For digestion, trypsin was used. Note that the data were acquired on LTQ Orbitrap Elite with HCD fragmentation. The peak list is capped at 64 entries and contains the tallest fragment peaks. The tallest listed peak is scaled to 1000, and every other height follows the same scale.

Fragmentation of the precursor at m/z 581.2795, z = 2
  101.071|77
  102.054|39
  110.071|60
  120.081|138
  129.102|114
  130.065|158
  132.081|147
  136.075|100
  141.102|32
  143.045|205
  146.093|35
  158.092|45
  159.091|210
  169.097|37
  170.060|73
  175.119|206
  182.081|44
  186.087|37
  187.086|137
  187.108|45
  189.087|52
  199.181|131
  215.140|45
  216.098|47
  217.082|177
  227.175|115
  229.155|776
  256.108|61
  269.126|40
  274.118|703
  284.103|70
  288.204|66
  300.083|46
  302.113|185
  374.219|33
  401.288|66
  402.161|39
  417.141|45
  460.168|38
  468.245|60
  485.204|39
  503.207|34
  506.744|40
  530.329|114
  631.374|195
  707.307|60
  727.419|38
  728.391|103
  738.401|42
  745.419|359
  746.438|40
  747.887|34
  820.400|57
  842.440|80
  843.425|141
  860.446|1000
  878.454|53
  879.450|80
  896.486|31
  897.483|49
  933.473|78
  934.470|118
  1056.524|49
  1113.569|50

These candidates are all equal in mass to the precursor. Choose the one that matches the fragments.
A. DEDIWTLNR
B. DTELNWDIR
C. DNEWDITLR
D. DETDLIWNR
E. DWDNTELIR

The answer is E.

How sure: 0.99
Fragment annotation: y7 at 860.446, a2 at 274.118, y6 at 745.419, Imm-W at 159.091, y1 at 175.119, y5 at 631.374, b2 at 302.113, y7-NH3 at 843.425, internal-LI-CO at 199.181, internal-LI at 227.175, y4 at 530.329, y6-NH3 at 728.391, y7-H2O at 842.440, b2-H2O at 284.103, y3 at 401.288, y2 at 288.204, internal-NT at 216.098, b3 at 417.141, y1-NH3 at 158.092, Imm-E at 102.054, internal-DNTE at 460.168